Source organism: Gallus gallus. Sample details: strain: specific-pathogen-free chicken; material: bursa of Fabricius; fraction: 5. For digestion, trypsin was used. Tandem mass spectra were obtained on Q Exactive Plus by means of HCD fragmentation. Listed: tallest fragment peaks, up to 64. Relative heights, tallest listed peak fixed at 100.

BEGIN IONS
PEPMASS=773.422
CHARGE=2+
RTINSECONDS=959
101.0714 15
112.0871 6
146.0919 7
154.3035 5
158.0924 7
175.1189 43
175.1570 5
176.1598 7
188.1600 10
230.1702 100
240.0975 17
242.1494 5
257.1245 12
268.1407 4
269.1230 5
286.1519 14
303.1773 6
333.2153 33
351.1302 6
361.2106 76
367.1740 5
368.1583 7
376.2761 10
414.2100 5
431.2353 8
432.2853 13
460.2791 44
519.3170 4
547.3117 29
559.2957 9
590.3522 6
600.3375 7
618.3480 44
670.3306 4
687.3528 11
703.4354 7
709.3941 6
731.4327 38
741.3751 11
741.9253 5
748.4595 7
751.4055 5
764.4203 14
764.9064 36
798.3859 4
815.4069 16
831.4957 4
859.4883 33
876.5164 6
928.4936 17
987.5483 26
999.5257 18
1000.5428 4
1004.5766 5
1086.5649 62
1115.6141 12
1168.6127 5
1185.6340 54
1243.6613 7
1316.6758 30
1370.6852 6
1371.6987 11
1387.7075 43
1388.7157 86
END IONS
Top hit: (tmt)-MVSALQQQQQR
Conf.: 99%
Formula: C61[13C]4H113N20[15N]O20S
Explained intensity: 73%
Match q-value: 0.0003
Measured neutral mass: 1544.829 Da
Order not shown by the fragments: none
Interpreted peaks: 175.1189 -> y1; 303.1773 -> y2; 431.2353 -> y3; 559.2957 -> y4; 687.3528 -> y5; 815.4069 -> y6; 928.4936 -> y7; 999.5257 -> y8; 1086.5649 -> y9; 1185.6340 -> y10; 361.2106 -> b1; 460.2791 -> b2; 547.3117 -> b3; 618.3480 -> b4; 731.4327 -> b5; 859.4883 -> b6; 987.5483 -> b7; 1115.6141 -> b8; 1243.6613 -> b9; 158.0924 -> y1-NH3; 286.1519 -> y2-NH3; 414.2100 -> y3-NH3; 670.3306 -> y5-NH3; 798.3859 -> y6-NH3; 1168.6127 -> y10-NH3; 600.3375 -> b4-H2O; 333.2153 -> a1; 432.2853 -> a2; 519.3170 -> a3; 590.3522 -> a4; 703.4354 -> a5; 831.4957 -> a6; 764.4203 -> p-H2O++; 764.9064 -> p-NH3++; 242.1494 -> int. LQ; 257.1245 -> int. QQ; 101.0714 -> Q immonium; 112.0871 -> R-NH3 immonium; 230.1702 -> tag ion